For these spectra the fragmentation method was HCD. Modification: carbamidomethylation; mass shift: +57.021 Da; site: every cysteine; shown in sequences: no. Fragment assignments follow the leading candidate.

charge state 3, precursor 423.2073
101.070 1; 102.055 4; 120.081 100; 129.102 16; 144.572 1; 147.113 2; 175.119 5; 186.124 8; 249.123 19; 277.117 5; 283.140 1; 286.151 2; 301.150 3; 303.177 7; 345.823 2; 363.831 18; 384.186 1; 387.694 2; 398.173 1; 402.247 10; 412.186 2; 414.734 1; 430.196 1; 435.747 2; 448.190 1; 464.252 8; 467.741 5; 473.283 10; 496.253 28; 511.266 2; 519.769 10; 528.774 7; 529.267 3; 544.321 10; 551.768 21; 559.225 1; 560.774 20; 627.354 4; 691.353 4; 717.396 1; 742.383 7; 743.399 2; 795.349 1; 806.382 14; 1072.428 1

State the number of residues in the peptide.
11 residues long.

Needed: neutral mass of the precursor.
1266.600 Da = 3 × (m/z − 1.00728).

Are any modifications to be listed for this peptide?
Yes. The peptide carries the following: oxidation on M6.

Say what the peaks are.
175.119: y1 | 303.177: y2 | 402.247: y3 | 473.283: y4 | 544.321: y5 | 691.353: y6 | 806.382: y7 | 467.741: y8++ | 496.253: y9++ | 560.774: y10++ | 277.117: b2 | 398.173: b7++ | 286.151: y2-NH3 | 627.354: y6-CH4SO | 742.383: y7-CH4SO | 464.252: y9-CH4SO++ | 528.774: y10-CH4SO++ | 551.768: y10-H2O++ | 249.123: a2 | 186.124: int. GK | 301.150: int. GKD | 430.196: int. EGKD | 101.070: imm(Q) | 102.055: imm(E) | 120.081: imm(F)

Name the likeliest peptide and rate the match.
1. FEGKDM(ox)AAVQR [0.99]

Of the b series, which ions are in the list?
b2 and b7.